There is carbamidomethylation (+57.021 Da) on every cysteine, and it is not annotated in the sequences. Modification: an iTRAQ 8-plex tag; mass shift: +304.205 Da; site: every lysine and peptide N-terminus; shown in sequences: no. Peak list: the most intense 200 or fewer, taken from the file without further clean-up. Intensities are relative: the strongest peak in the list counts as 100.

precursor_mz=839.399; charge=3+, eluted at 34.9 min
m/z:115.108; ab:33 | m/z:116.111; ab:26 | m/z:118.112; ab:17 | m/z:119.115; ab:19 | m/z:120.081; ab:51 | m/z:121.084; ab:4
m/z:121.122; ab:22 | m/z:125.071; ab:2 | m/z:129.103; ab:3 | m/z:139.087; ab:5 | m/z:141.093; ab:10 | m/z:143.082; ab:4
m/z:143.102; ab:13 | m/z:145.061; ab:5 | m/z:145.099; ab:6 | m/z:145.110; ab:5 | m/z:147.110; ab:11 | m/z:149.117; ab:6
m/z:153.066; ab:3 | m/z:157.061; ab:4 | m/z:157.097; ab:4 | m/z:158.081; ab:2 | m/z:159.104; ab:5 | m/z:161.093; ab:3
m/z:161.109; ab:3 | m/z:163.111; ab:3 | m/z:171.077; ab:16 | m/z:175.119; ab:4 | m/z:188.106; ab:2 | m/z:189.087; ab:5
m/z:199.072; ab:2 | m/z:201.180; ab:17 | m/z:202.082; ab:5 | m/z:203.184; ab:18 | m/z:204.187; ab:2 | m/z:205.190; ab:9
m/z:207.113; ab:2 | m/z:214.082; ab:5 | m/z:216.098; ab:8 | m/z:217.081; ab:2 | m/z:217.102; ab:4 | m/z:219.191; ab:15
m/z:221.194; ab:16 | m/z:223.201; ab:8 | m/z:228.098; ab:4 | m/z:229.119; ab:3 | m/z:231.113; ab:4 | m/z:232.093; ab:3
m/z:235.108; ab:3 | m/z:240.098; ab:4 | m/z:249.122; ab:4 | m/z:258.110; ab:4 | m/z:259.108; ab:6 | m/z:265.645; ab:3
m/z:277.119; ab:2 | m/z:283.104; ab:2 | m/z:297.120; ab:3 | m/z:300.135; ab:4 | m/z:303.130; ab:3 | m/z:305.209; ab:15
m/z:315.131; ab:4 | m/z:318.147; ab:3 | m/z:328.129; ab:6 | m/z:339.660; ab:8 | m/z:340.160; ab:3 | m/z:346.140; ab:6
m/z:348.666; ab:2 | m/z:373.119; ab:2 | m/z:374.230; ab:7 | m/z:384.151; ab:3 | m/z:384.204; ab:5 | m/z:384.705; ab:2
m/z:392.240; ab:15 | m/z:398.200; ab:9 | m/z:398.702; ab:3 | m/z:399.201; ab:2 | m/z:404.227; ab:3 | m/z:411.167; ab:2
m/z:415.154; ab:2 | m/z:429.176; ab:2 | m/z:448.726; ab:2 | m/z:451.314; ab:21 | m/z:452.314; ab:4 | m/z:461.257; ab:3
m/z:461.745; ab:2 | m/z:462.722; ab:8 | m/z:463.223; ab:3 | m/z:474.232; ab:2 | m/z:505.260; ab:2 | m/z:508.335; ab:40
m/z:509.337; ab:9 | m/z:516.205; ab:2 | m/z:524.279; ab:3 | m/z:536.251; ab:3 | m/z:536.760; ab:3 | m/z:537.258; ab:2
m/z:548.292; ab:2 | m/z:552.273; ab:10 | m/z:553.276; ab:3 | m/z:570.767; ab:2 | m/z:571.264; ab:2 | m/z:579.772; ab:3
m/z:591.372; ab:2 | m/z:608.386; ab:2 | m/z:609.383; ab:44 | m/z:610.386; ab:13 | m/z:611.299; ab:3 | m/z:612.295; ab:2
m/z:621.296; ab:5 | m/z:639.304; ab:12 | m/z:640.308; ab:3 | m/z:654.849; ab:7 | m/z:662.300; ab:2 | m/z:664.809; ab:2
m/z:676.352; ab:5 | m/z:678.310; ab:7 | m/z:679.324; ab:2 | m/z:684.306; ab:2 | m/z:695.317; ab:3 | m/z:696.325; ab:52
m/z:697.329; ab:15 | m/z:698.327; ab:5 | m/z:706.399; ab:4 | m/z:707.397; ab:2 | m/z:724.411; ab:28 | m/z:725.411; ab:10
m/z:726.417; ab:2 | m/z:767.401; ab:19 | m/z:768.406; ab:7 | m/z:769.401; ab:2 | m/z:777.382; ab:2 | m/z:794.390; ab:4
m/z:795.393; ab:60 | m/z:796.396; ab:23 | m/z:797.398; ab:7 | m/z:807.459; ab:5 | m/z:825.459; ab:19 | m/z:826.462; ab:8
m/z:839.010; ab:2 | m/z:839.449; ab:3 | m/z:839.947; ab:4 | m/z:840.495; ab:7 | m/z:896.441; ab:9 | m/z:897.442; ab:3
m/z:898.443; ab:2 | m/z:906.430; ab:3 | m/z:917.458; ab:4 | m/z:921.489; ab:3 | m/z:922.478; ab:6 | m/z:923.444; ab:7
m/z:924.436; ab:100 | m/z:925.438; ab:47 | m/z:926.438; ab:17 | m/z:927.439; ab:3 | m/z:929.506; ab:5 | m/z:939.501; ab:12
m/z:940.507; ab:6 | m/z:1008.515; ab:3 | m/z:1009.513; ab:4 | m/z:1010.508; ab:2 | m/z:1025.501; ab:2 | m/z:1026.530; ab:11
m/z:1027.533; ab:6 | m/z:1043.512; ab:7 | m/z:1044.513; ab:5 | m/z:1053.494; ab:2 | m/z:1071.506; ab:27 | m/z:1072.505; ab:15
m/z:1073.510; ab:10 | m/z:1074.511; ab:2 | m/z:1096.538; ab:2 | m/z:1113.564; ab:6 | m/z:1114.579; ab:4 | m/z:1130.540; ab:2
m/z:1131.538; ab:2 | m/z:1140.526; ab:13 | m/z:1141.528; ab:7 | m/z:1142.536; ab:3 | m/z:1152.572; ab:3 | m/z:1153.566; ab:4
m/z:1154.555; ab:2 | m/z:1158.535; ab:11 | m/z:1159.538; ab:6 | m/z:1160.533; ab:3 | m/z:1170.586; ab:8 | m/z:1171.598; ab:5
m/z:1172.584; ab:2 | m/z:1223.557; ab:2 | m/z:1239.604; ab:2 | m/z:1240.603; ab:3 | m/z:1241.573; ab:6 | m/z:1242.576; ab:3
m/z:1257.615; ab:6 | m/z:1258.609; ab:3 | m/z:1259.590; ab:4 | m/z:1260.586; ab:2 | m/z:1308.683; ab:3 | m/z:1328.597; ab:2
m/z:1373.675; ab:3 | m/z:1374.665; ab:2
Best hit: SCSGVEFSTSGSSNTDTGK (99%)
Elemental formula: C88[13C]14H166N28[15N]2O41S
Monoisotopic mass: 2515.1958 Da
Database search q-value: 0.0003
Measured neutral mass: 2515.175 Da
Fragment matches: y1+ = 451.314, y2+ = 508.335, y3+ = 609.383, y4+ = 724.411, y5+ = 825.459, y6+ = 939.501, y7+ = 1026.530, y8+ = 1113.564, y9+ = 1170.586, y10+ = 1257.615, b1+ = 392.240, b2+ = 552.273, b3+ = 639.304, b4+ = 696.325, b5+ = 795.393, b6+ = 924.436, b7+ = 1071.506, b8+ = 1158.535, b9+ = 1259.590, y3-H2O+ = 591.372, y4-H2O+ = 706.399, y5-H2O++ = 404.227, y6-H2O+ = 921.489, y6-NH3+ = 922.478, y6-NH3++ = 461.745, y7-H2O+ = 1008.515, y7-NH3+ = 1009.513, y7-NH3++ = 505.260, y8-NH3+ = 1096.538, y9-H2O+ = 1152.572, y9-NH3+ = 1153.566, y10-H2O+ = 1239.604, b3-H2O+ = 621.296, b4-H2O+ = 678.310, b5-H2O+ = 777.382, b6-H2O+ = 906.430, b7-H2O+ = 1053.494, b8-H2O+ = 1140.526, b9-H2O+ = 1241.573, b10-H2O+ = 1328.597, a2+ = 524.279, a5+ = 767.401, a6+ = 896.441, a7+ = 1043.512, a8+ = 1130.540, internal-GV-CO = 129.103, internal-SG = 145.061, internal-GV = 157.097, internal-ST-CO = 161.093, internal-ST-H2O = 171.077, internal-ST = 189.087, internal-TD-H2O = 199.072, internal-SN = 202.082, internal-FS-CO = 207.113, internal-SGS-H2O = 214.082, internal-NT = 216.098, internal-TD = 217.081, internal-VE = 229.119, internal-SGS = 232.093, internal-FS = 235.108, internal-EF-CO = 249.122, internal-EF-H2O = 259.108, internal-EF = 277.119, internal-SNT = 303.130, tag ion = 305.209, tag reporter = 115.108, tag reporter = 116.111, tag reporter = 118.112, tag reporter = 119.115, tag reporter = 121.122, y1+ iso1 = 452.314, y2+ iso1 = 509.337, b2+ iso1 = 553.276, y3+ iso1 = 610.386, b3+ iso1 = 640.308, b4+ iso1 = 697.329, b4+ iso2 = 698.327, y4-H2O+ iso1 = 707.397, y4+ iso1 = 725.411, y4+ iso2 = 726.417, a5+ iso1 = 768.406, b5+ iso1 = 796.396, b5+ iso2 = 797.398, y5+ iso1 = 826.462, a6+ iso1 = 897.442, a6+ iso2 = 898.443, b6+ iso1 = 925.438, b6+ iso2 = 926.438, b6+ iso3 = 927.439, y6+ iso1 = 940.507, y7-NH3+ iso1 = 1010.508, y7+ iso1 = 1027.533, a7+ iso1 = 1044.513, b7+ iso1 = 1072.505, b7+ iso2 = 1073.510, b7+ iso3 = 1074.511, a8+ iso1 = 1131.538, b8-H2O+ iso1 = 1141.528, b8-H2O+ iso2 = 1142.536, b8+ iso1 = 1159.538, b8+ iso2 = 1160.533, y9+ iso1 = 1171.598, b9-H2O+ iso1 = 1242.576, y10+ iso1 = 1258.609, b9+ iso1 = 1260.586

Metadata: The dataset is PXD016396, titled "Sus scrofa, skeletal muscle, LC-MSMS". The material is from Sus scrofa domesticus. The sample: run type: fraction series; strain: Duroc x Landrace x Large White crossbred; material: longissimus dorsi skeletal muscle; multiplexed diets: control (1.31% lysine), lysine deficiency (0.83% lysine), lysine rescue, pooled reference; fraction: 8. Protease: trypsin. Recorded with HCD fragmentation (instrument: Orbitrap Fusion).